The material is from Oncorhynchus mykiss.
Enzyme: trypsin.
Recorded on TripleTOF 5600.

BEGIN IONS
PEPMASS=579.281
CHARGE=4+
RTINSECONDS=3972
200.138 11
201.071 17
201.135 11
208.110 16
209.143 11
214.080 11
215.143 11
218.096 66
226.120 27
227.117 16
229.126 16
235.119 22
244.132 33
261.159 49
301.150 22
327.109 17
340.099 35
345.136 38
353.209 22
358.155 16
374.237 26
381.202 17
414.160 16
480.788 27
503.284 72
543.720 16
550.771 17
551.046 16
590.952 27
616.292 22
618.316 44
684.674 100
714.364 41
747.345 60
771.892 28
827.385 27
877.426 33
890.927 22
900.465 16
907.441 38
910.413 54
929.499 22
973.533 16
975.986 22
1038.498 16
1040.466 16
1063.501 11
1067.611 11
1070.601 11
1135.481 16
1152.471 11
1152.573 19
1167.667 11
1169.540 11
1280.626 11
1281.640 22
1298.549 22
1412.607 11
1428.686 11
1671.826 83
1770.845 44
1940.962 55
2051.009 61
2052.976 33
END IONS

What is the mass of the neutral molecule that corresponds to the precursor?
M = (m/z − 1.00728) × 4 = 2313.095 Da.

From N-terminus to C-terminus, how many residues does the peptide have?
19 residues long.

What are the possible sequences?
NMQGLVEDFKNKYEDEINK
Certainty: 0.99

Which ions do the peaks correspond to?
ion	m/z
a2	218.096
y2-NH3	244.132
y2	261.159
y5-NH3(2+)	301.150
y3	374.237
y4	503.284
y18(4+)	550.771
y14(3+)	590.952
y5	618.316
y11(2+)	714.364
y6	747.345
y13-H2O(2+)	827.385
y14-NH3(2+)	877.426
y7	910.413
y8	1038.498
y9	1152.573
y10	1280.626
y14	1770.845
y16	1940.962
y17-H2O	2051.009